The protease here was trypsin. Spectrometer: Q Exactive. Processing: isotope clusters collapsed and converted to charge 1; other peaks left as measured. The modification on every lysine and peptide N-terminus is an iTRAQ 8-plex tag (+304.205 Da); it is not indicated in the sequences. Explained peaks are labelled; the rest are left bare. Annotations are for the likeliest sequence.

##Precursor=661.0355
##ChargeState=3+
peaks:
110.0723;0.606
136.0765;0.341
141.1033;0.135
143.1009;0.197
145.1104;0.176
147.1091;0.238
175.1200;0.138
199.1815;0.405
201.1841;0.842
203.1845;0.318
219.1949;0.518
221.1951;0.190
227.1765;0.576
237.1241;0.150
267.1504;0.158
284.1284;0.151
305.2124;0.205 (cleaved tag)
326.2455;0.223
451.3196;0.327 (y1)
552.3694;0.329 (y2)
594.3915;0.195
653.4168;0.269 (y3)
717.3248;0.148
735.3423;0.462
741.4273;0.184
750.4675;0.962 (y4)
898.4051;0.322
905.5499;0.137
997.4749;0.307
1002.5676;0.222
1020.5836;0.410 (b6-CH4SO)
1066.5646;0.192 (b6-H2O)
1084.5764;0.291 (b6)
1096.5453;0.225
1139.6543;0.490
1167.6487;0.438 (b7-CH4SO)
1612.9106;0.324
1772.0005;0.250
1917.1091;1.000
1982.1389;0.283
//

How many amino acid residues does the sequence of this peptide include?
11 residues.

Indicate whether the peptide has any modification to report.
Yes. What should be reported: oxidation on M3.

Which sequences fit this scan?
ERM[+15.9949]FLSFPTTK (99%)

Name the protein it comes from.
Hemoglobin subunit alpha (HBA1, P69905), residues 31 to 41; number of other genes with the same peptide: 1.

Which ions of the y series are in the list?
y1, y2, y3 and y4.